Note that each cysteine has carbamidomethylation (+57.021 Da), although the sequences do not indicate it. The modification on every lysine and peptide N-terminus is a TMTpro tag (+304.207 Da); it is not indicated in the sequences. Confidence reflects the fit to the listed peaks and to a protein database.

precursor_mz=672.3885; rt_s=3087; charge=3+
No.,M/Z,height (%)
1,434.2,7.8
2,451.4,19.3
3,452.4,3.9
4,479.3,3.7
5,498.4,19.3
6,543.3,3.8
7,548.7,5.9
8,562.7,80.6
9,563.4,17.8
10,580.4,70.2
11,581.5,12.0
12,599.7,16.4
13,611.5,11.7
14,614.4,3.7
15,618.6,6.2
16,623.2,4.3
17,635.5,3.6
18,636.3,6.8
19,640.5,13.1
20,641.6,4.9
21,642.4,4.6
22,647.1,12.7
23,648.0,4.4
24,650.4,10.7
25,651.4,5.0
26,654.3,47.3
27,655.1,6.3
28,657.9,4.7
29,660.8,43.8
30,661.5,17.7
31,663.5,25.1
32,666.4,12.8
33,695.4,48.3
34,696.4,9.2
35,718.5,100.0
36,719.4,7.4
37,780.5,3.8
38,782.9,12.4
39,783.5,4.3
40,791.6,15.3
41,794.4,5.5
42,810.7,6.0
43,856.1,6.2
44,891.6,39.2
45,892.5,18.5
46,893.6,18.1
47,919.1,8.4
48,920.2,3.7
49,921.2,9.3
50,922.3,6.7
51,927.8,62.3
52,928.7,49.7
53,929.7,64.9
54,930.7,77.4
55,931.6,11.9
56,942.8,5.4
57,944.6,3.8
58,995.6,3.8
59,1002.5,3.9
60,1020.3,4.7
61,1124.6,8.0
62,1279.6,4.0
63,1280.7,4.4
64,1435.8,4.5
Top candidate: EKEEPVN[Deamidated]EK [99%]
Chemical formula: C70[13C]21H150N14[15N]6O29
Monoisotopic mass: 2014.1404 Da
Mass error: +1.6 ppm
Intensity explained: 46%
Bonds covered: 7 of 8
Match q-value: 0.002
From protein: AFG3 like matrix AAA peptidase subunit 2 (Afg3l2, F1LN92)
Taxon: Rattus norvegicus
Neutral mass: 2014.144 Da
Order taken from the database: K2-E3
Interpreted peaks:
  451.4 y_1
  452.4 y_1+i
  498.4 b_3²⁺
  562.7 b_4²⁺
  580.4 y_2
  581.5 y_2+i
  611.5 b_5²⁺
  660.8 b_6²⁺
  666.4 precursor-H2O³⁺
  695.4 y_3
  696.4 y_3+i
  718.5 b_7²⁺
  791.6 y_8²⁺
  794.4 y_4
  891.6 y_5
  892.5 y_5+i
  995.6 b_3
  1002.5 y_6-H2O
  1124.6 b_4
  1435.8 b_7

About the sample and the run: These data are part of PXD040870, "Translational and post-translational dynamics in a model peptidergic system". Sample origin: Rattus norvegicus. Sample conditions: strain: Sprague Dawley; material: supraoptic nucleus (neuronal cell bodies); group: treatments mixed within TMT plex: control and 48 h water deprivation; fraction: 13. Enzyme used for proteolysis: trypsin. Spectra were recorded on Orbitrap Fusion Lumos using CID fragmentation. Fragments were measured at unit resolution, so match them within 0.5 m/z.